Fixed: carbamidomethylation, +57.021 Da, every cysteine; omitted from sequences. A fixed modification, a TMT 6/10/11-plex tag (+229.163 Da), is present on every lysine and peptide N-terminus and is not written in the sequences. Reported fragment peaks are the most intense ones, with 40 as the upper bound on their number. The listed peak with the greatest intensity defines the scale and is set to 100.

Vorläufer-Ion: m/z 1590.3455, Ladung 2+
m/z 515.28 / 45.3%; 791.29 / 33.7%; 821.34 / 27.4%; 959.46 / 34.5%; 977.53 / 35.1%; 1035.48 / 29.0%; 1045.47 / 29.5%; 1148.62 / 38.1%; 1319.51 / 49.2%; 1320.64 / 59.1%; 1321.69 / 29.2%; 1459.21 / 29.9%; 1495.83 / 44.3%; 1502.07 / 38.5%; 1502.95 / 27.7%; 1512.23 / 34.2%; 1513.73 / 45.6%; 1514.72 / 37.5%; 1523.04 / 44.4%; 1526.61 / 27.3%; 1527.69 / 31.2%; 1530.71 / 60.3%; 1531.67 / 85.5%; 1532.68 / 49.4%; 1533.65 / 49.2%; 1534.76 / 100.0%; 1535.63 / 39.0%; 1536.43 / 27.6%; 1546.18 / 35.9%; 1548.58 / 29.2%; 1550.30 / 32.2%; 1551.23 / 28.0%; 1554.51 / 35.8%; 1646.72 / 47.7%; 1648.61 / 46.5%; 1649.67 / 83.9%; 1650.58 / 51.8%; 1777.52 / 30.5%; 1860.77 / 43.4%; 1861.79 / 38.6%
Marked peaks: 821.34 y6; 1530.71 y12; 515.28 b3; 791.29 b5; 977.53 b7; 1319.51 b11; 1648.61 b14; 1045.47 y8-NH3; 959.46 b7-H2O
Suggested sequence: GIDIYSVGIGDVDDQQLVQITGTADK with an M+1 precursor
Confidence: tentative, 50%
Also possible: GIDIYSVGIGDVDDQ[Deamidated]QLVQITGTADK - speculative, 15%; GIDIYSVGIGDVDDQQ[Deamidated]LVQITGTADK - speculative, 5%
Measured neutral mass: 3178.676 Da (M+1 peak)

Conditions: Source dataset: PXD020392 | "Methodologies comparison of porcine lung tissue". The origin of the sample is Sus scrofa domesticus. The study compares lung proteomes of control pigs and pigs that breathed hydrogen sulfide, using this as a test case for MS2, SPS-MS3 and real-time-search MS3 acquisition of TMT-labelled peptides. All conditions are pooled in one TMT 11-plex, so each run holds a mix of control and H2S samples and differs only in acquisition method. Sample conditions: material: lung tissue; tmt mix: control and hydrogen sulfide inhalation lung samples; fraction: fraction 4. Protease used: trypsin. Mass spectrometer Orbitrap Fusion Lumos, fragmentation CID. The fragment scans are low resolution (about ±0.5 m/z).